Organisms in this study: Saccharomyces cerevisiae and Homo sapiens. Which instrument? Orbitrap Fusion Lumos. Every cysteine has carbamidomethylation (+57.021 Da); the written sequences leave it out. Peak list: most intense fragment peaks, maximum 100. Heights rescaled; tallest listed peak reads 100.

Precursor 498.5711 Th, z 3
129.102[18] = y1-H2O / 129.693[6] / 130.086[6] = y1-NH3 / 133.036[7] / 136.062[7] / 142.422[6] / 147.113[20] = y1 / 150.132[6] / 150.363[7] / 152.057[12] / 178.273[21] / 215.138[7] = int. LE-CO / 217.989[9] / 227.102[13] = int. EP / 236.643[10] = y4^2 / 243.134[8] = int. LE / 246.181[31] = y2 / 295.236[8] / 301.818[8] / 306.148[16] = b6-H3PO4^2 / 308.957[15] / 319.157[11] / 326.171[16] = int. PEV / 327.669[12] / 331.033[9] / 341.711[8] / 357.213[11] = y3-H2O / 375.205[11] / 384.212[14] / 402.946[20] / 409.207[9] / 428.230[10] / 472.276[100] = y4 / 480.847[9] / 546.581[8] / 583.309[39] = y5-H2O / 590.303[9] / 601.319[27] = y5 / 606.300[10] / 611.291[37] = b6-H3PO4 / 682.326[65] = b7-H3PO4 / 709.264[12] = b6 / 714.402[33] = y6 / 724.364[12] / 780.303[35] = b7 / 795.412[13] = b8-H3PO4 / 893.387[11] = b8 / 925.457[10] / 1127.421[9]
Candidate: AARQS(+79.97)DALEPEVK
Posterior probability: 99%
Other candidates: nothing close
Share of listed intensity explained: 65%
Measured neutral mass: 1492.691 Da
Stretches of unproven order: A1-D6, P10-E11